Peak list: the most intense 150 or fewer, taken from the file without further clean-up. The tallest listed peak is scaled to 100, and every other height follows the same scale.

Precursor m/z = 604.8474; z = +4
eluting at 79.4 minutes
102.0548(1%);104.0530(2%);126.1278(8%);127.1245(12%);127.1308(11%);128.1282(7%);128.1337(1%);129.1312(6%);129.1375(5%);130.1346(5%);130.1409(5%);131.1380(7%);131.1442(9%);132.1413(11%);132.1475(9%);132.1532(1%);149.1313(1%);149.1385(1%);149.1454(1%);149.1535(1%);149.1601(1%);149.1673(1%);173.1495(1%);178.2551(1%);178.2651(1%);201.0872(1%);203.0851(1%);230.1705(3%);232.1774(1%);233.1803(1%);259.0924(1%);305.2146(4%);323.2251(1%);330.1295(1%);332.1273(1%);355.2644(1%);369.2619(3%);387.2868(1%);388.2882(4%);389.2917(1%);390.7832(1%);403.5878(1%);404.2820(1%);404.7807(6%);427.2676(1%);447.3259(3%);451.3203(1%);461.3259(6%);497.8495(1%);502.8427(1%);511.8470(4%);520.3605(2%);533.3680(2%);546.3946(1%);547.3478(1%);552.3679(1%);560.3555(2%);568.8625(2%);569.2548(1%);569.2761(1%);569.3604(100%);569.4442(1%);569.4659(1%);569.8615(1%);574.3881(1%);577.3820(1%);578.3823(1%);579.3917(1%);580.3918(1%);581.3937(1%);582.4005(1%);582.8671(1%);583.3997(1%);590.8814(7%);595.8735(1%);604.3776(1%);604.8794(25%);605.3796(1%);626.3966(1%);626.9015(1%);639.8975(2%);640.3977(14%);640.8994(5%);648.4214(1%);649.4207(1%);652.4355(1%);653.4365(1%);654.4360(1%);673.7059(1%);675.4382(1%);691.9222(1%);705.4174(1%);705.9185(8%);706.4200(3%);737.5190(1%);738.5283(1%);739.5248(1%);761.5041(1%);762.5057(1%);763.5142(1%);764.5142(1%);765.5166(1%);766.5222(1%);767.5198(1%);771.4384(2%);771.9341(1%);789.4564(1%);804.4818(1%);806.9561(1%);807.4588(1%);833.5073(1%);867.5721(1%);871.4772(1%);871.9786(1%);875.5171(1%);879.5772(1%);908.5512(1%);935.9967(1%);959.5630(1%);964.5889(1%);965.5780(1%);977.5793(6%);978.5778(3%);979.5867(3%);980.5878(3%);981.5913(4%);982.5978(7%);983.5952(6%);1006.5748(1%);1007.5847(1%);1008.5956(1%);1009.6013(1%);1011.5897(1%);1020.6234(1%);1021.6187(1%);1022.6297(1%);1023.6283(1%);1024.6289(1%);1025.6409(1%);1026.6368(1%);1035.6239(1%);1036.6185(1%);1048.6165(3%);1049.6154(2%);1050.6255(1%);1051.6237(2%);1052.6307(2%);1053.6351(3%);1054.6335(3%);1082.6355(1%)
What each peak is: 451.3203 y1, 675.4382 y3, 804.4818 y4, 875.5171 y5, 737.5190 b1, 369.2619 b1^2, 404.7807 b2^2, 461.3259 b3^2, 511.8470 b4^2, 569.3604 b5^2, 640.3977 b7^2, 705.9185 b8^2, 771.4384 b9^2, 806.9561 b10^2, 871.4772 b11^2, 546.3946 y2-18, 502.8427 b4-18^2, 560.3555 b5-18^2, 595.8735 b6-18^2, 201.0872 internal-AE, 203.0851 internal-AM, 332.1273 internal-MAE, 102.0548 Imm-E, 104.0530 Imm-M, 305.2146 whole tag, 126.1278 reporter, 127.1245 reporter, 127.1308 reporter, 128.1282 reporter, 128.1337 reporter, 129.1312 reporter, 129.1375 reporter, 130.1346 reporter, 130.1409 reporter, 131.1380 reporter, 131.1442 reporter, 132.1413 reporter, 132.1475 reporter, 132.1532 reporter, 569.8615 b5^2 13C, 640.8994 b7^2 13C, 706.4200 b8^2 13C, 738.5283 b1 13C, 739.5248 b1 13C2, 771.9341 b9^2 13C, 807.4588 b10^2 13C, 871.9786 b11^2 13C
Sequence: [TMTpro]-K[TMTpro]AITDAAMMAEE[Dehydrated]LK[TMTpro], 0.65; [TMTpro]-K[TMTpro]AITDAAMMAE[Dehydrated]ELK[TMTpro], 0.20
Positional isomers that this scan does not fully resolve.
Precursor neutral mass: 2415.360 Da

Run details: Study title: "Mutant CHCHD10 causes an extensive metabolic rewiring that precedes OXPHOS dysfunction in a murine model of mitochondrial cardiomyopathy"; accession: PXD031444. Source organism: Mus musculus. Recorded for this sample: material: heart. For digestion, trypsin was used. The peptide ions were fragmented by HCD; the mass spectrometer was Orbitrap Fusion Lumos.